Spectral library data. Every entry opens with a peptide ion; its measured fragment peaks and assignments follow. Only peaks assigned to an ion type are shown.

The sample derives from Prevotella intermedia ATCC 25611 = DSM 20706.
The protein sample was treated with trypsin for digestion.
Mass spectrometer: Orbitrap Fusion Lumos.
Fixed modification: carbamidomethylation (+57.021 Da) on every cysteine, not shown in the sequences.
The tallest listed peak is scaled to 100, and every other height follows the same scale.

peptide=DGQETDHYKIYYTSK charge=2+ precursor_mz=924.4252
129.1017 52 y1-18
130.0857 26 y1-17
136.0753 42 imm Y
147.1125 36 y1
173.0549 17 b2
216.1334 31 y2-18
234.1445 100 y2
301.1135 28 b3
335.1920 96 y3
430.1581 26 b4
498.2544 69 y4
661.3203 32 y5
774.4008 37 y6
783.2897 56 b7
866.9108 30 y14^2+
902.5004 36 y7
915.4197 43 p-18^2+
918.3609 18 a8
928.3430 20 b8-18
929.3222 22 b8-17
946.3526 43 b8
1057.4315 23 b9-17
1065.5626 30 y8
1074.4453 62 b9
1169.5260 36 b10-18
1187.5391 21 b10
1202.6223 28 y9
1350.6025 46 b11
Estimated probability: 99%

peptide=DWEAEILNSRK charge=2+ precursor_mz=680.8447
102.0547 2 imm E
129.1012 3 y1-18
159.0908 5 imm W
274.1182 82 a2
284.1028 23 b2-18
302.1131 81 b2
316.1302 4 int(WE)
330.1294 6 int(EAE)
390.2448 8 y3
431.1556 52 b3
502.1922 20 b4
504.2887 29 y4
521.2864 9 y9-18^2+
530.2924 19 y9^2+
600.3436 6 y5-17
617.3719 57 y5
623.3322 5 y10^2+
631.2356 17 b5
671.8381 5 p-18^2+
730.4563 59 y6
842.4714 5 y7-17
859.4976 59 y7
913.5043 8 y8-17
930.5353 100 y8
1041.5667 12 y9-18
1059.5771 64 y9
Estimated probability: 99%

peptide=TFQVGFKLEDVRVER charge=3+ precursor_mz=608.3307
120.0805 35 imm F
175.1188 41 y1
201.1236 6 int(VE-28)
221.1283 64 a2
229.1182 7 int(VE)
249.1230 14 b2
329.7035 100 y5^2+
377.1826 18 b3
389.2518 8 int(FKL)
572.3265 12 y9^2+
574.6497 14 y14^3+
645.8599 7 y10^2+
674.3730 73 y11^2+
723.9077 66 y12^2+
778.9307 9 y13-18^2+
779.4264 28 y13-17^2+
787.9362 60 y13^2+
1165.5881 10 b10
Estimated probability: 99%

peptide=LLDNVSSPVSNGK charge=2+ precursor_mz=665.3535
129.1019 9 y1-18
147.1124 6 y1
186.1229 5 y2-18
199.1802 46 a2
204.1340 7 y2
214.1189 4 int(NV)
227.1753 18 b2
230.0768 11 int(DN)
301.1496 4 y3-17
318.1773 8 y3
329.1452 14 int(DNV)
342.2029 11 b3
343.1609 12 int(LDN)
388.1817 6 y4-17
405.2091 23 y4
439.2184 6 b4-17
442.2297 11 int(LDNV)
456.2452 8 b4
527.3185 9 a5
538.2873 5 b5-17
555.3130 10 b5
583.3197 8 y6-18
584.3042 8 y6-17
601.3306 50 y6
656.3437 11 p-18^2+
688.3622 27 y7
758.3723 4 y8-17
775.3939 100 y8
874.4623 13 y9
988.5048 12 y10
1086.5155 4 y11-17
1103.5327 44 y11
1216.6124 5 y12
Estimated probability: 99%

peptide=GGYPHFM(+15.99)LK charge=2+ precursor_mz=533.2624
84.0810 7 imm K-17
86.0967 17 imm L/I
87.0554 3 a2
110.0717 5 imm H
115.0507 4 b2
120.0814 4 imm F
129.1029 19 y1-18
130.0870 6 y1-17
136.0764 100 imm Y
147.1136 12 y1
207.1250 3 int(PH-28)
235.1204 14 int(PH)
260.1984 3 y2
278.1155 7 b3
314.1857 3 y5-64^2+
346.1859 23 y5^2+
362.7135 13 y6-64^2+
375.1693 2 b4
382.1896 2 int(PHF)
394.7129 59 y6^2+
407.2350 5 y3
444.2456 2 y7-64^2+
476.2443 4 y7^2+
490.3062 7 y4-64
501.2672 7 p-64^2+
554.3051 19 y4
627.3655 8 y5-64
642.3110 2 int(PHFM(+15.99)L)
691.3652 17 y5
724.4193 29 y6-64
788.4179 33 y6
806.3334 3 b7
855.4210 3 b8-64
Estimated probability: 99%

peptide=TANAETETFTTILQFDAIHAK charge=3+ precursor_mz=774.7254
110.0708 9 imm H
120.0804 21 imm F
129.1019 6 y1-18
145.0968 61 a2
147.1121 8 y1
158.0919 12 int(AN-28)
173.0917 42 b2
186.0870 20 int(AN)
209.1030 13 int(HA)
213.0869 10 int(ET-18)
218.1496 12 y2
231.0976 8 int(ET)
242.1497 9 int(LQ)
249.1231 7 int(TF)
287.1350 29 b3
314.1339 6 int(TET-18)
315.1310 9 int(NAE)
332.1422 9 int(TET)
355.2086 48 y3
358.1719 16 b4
456.2401 8 y8-18^2+
468.2927 13 y4
539.3301 20 y5
654.3577 24 y6
800.3431 9 b8-18
801.4250 63 y7
818.3491 6 b8
912.4583 30 y8-17
929.4836 53 y8
947.4103 7 b9-18
1042.5673 100 y9
1149.5020 7 b11-18
1155.6506 25 y10
1256.6981 27 y11
1357.7473 35 y12
1504.8181 11 y13
1505.8184 11 y13 13C
1605.8612 9 y14
1606.8618 11 y14 13C
Estimated probability: 99%